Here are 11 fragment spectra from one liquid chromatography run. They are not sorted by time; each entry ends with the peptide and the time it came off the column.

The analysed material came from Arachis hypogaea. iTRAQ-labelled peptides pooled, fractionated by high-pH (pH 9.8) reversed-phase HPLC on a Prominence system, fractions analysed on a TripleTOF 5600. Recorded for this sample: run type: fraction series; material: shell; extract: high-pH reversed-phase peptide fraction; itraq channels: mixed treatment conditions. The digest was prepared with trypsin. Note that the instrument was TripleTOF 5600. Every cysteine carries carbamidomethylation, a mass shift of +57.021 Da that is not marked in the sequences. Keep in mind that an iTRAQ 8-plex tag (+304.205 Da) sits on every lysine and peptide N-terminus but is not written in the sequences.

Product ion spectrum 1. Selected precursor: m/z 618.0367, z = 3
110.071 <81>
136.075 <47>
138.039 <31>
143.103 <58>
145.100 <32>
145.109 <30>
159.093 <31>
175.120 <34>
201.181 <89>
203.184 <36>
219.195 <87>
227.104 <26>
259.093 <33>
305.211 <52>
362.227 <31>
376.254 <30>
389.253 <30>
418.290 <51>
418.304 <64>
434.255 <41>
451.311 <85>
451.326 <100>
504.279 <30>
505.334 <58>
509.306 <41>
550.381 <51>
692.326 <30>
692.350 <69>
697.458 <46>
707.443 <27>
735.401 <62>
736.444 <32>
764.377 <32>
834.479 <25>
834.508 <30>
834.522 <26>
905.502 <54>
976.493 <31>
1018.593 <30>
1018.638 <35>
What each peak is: 451.31 = y1 +K, 550.38 = y2 +V, 697.46 = y3 +F, 834.51 = y4 +H, 1018.64 = y6 +AL, 509.31 = b2 +GF, 735.40 = b4 +PE, 834.48 = b5 +V, 905.50 = b6 +A, 1018.59 = b7 +L, 110.07 = imm(H)
ID: GFPEVALHFVK
P(correct): 0.99
RT (min): 32.4

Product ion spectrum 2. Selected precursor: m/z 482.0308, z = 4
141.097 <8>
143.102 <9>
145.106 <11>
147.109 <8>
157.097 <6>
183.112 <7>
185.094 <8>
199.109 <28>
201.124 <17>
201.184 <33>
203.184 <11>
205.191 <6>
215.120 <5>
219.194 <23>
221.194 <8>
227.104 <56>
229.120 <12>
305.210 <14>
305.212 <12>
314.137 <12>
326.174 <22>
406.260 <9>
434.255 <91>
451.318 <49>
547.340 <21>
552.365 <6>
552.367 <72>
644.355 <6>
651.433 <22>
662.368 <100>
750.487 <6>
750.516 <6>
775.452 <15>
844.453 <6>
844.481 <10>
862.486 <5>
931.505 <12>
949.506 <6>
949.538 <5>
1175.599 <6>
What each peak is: 451.32 = y1 +K, 552.37 = y2 +T, 651.43 = y3 +V, 434.26 = b1 +E, 547.34 = b2 +L, 662.37 = b3 +D, 775.45 = b4 +L, 862.49 = b5 +S, 949.51 = b6 +S, 1175.60 = b8 +PE, 644.36 = b3-H2O, 844.48 = b5-H2O, 931.51 = b6-H2O, 406.26 = a1, 157.10 = int(SP-CO), 183.11 = int(LS-H2O), 185.09 = int(SP), 199.11 = int(PE-CO), 201.12 = int(LS), 227.10 = int(PE), 229.12 = int(LD), 314.14 = int(SPE), 326.17 = int(PEV), 305.21 = tag ion
ID: ELDLSSPEVVTK
P(correct): 0.99
RT (min): 20.5

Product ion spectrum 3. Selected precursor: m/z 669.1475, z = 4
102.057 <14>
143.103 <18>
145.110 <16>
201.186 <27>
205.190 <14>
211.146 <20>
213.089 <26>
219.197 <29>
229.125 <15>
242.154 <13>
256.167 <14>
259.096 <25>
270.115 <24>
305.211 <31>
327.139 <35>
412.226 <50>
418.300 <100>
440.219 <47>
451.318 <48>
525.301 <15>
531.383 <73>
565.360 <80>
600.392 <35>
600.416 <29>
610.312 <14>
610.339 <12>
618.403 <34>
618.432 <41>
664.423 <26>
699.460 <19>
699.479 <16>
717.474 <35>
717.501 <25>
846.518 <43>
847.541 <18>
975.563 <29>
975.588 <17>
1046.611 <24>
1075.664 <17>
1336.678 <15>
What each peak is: 451.32 = y1 +K, 565.36 = y2 +N, 664.42 = y3 +V, 1075.66 = y7, 418.30 = b1 +L, 531.38 = b2 +I, 618.40 = b3 +S, 717.47 = b4 +V, 846.52 = b5 +E, 975.56 = b6 +E, 1046.61 = b7 +A, 600.39 = b3-H2O, 699.48 = b4-H2O, 305.21 = tag ion
ID: LISVEEAPDGGLIGLLQVNK
P(correct): 0.99
RT (min): 53.9

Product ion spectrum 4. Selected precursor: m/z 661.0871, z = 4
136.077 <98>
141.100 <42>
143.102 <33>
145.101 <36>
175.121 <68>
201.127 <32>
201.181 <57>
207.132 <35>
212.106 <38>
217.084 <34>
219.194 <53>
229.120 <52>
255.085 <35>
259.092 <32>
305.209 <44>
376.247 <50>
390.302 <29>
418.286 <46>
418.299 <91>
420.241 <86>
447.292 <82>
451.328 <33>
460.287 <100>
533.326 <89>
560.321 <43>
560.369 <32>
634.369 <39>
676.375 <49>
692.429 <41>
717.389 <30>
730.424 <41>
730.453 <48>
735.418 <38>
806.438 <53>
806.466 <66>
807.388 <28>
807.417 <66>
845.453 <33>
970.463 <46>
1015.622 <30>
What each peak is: 175.12 = y1 +R, 460.29 = y4 +AIT, 676.38 = y6 +TD, 807.42 = y7 +M, 970.46 = y8 +Y, 418.30 = b1 +I, 533.33 = b2 +D, 634.37 = b3 +T, 735.42 = b4 +T, 806.47 = b5 +A, 807.39 = y14-H2O 2+, 390.30 = a1, 217.08 = int(DT), 229.12 = int(VE), 136.08 = imm(Y)
ID: IDTTAFGTAVENFYMTDAITR
P(correct): 0.99
RT (min): 55.0

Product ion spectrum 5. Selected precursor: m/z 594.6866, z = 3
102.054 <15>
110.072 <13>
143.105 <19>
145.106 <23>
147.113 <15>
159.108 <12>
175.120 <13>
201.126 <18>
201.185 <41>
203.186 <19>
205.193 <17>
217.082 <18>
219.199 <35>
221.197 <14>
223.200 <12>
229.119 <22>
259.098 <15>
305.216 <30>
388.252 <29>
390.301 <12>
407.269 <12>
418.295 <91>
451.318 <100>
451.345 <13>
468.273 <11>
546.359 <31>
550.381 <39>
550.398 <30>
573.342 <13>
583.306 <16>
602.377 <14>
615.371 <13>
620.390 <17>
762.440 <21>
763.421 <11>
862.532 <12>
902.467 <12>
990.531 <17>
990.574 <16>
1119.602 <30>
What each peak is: 451.32 = y1 +K, 550.38 = y2 +V, 418.30 = b1 +I, 546.36 = b2 +Q, 762.44 = b4 +SE, 990.53 = b6 +LD, 1119.60 = b7 +E, 388.25 = y4-NH3 2+, 615.37 = b3-H2O, 390.30 = a1, 217.08 = int(SE), 229.12 = int(LD), 102.05 = imm(E)
ID: IQSELDELVK
P(correct): 0.99
RT (min): 35.4

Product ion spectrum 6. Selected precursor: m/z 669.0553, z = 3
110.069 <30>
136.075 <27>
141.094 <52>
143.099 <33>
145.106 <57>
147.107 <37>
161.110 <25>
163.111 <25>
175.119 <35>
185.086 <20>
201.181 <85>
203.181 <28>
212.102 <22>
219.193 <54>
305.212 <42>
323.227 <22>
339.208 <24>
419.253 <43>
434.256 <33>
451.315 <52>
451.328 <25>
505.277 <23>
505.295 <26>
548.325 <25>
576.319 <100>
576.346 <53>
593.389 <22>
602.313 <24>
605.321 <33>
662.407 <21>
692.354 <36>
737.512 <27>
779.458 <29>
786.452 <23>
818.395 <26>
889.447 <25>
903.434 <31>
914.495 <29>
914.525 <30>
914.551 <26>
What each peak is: 451.32 = y1 +K, 593.39 = y3 +AA, 779.46 = y5 +GE, 434.26 = b1 +E, 505.30 = b2 +A, 576.32 = b3 +A, 786.45 = b5 +PL, 914.53 = b6 +Q, 548.33 = a3, 305.21 = tag ion
ID: EAAPLQIQAGEAAK
P(correct): 0.99
RT (min): 13.8

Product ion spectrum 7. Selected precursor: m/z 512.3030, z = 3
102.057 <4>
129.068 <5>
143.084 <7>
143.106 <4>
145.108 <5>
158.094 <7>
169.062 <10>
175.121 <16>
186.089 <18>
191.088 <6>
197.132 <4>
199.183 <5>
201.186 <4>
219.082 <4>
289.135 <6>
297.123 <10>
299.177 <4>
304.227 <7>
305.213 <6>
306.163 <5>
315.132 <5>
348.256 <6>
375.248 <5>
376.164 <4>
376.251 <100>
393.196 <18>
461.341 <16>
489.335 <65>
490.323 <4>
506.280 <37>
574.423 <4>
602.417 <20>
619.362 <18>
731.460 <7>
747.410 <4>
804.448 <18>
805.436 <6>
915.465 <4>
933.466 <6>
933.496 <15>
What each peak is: 175.12 = y1 +R, 306.16 = y2 +M, 393.20 = y3 +S, 506.28 = y4 +L, 619.36 = y5 +L, 747.41 = y6 +Q, 804.45 = y7 +G, 933.50 = y8 +E, 376.25 = b1 +A, 489.34 = b2 +L, 602.42 = b3 +I, 731.46 = b4 +E, 158.09 = y1-NH3, 289.14 = y2-NH3, 376.16 = y3-NH3, 915.47 = y8-H2O, 348.26 = a1, 461.34 = a2, 574.42 = a3, 186.09 = int(GQ), 191.09 = int(SM-CO), 219.08 = int(SM), 297.12 = int(EGQ-H2O), 315.13 = int(EGQ), 102.06 = imm(E), 305.21 = tag ion
ID: ALIEGQLLSMR
P(correct): 0.99
RT (min): 34.6

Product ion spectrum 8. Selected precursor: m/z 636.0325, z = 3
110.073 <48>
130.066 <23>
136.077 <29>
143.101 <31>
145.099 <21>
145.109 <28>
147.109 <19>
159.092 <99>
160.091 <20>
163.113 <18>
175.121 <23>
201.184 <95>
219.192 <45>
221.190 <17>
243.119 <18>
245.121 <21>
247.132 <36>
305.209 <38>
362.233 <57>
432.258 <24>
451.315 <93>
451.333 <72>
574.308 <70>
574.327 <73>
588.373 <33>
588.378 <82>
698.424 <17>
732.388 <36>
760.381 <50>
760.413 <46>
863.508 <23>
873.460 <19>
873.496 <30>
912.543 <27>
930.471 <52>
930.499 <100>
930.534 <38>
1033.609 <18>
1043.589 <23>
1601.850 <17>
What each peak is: 451.32 = y1 +K, 588.38 = y2 +H, 863.51 = y4 +FQ, 432.26 = y4 2+, 1033.61 = y6 +GI, 362.23 = b1 +G, 574.31 = b3 +PD, 760.38 = b4 +W, 873.46 = b5 +I, 930.50 = b6 +G, 1043.59 = b7 +I, 698.42 = y3-H2O, 110.07 = imm(H), 159.09 = imm(W)
ID: GPDWIGIFQHK
P(correct): 0.99
RT (min): 31.8

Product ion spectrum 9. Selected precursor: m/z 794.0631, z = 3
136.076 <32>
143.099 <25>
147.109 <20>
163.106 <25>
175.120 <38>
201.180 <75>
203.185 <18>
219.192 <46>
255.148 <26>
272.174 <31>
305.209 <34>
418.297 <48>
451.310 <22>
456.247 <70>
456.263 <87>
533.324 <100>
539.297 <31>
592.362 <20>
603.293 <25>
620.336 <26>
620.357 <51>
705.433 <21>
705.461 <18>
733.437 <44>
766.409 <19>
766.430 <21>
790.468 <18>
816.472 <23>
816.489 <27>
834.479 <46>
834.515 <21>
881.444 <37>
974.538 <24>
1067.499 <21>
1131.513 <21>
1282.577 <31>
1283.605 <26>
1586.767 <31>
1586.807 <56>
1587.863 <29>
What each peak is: 175.12 = y1 +R, 272.17 = y2 +P, 456.26 = y4 +PS, 603.29 = y5 +M[Oxidation], 1131.51 = y10, 418.30 = b1 +L, 533.32 = b2 +D, 620.36 = b3 +S, 733.44 = b4 +L, 834.48 = b5 +T, 255.15 = y2-NH3, 539.30 = y5-CH4SO, 881.44 = y8-CH4SO, 816.47 = b5-H2O, 974.54 = b7-H2O, 592.36 = a3
ID: LDSLTASQEDADNIM[Oxidation]PSPR
P(correct): 0.99
RT (min): 21.3

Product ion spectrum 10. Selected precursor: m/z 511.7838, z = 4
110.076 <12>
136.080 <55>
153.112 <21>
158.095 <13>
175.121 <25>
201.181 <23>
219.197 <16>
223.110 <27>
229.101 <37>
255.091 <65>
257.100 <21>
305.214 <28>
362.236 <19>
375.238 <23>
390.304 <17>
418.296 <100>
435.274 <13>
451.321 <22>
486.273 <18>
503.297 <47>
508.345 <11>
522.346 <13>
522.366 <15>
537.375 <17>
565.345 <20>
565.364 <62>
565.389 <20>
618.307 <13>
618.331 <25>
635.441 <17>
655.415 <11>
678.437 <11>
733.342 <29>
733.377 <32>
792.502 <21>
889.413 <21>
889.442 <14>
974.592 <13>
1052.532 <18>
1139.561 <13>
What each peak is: 175.12 = y1 +R, 375.24 = y3 +SL, 503.30 = y4 +Q, 618.33 = y5 +D, 733.34 = y6 +D, 889.44 = y8 +GV, 1139.56 = y10 +SY, 418.30 = b1 +L, 565.36 = b2 +F, 678.44 = b3 +I, 792.50 = b5 +GG, 158.10 = y1-NH3, 486.27 = y4-NH3, 618.31 = y11-NH3 2+, 974.59 = b7-H2O, 390.30 = a1, 537.38 = a2, 305.21 = tag ion
ID: LFIGGLSYGVDDQSLR
P(correct): 0.99
RT (min): 42.9

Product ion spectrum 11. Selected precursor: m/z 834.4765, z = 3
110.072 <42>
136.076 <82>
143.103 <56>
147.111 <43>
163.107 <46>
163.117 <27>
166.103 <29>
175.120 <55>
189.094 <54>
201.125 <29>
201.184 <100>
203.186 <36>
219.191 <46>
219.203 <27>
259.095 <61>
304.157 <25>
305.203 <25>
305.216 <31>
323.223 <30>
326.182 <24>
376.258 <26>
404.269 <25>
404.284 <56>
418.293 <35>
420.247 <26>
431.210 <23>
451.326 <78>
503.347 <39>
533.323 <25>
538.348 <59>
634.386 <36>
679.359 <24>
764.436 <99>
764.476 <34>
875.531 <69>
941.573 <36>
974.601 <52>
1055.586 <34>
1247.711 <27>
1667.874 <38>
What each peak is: 451.33 = y1 +K, 538.35 = y2 +S, 764.44 = y4 +PE, 404.28 = b1 +V, 503.35 = b2 +V, 634.39 = b3 +M, 875.53 = b6 +LGA, 974.60 = b7 +V, 1247.71 = b10 +SGE, 136.08 = imm(Y)
ID: VVMLGAVSGEYTLLPESK
P(correct): 0.99
RT (min): 47.1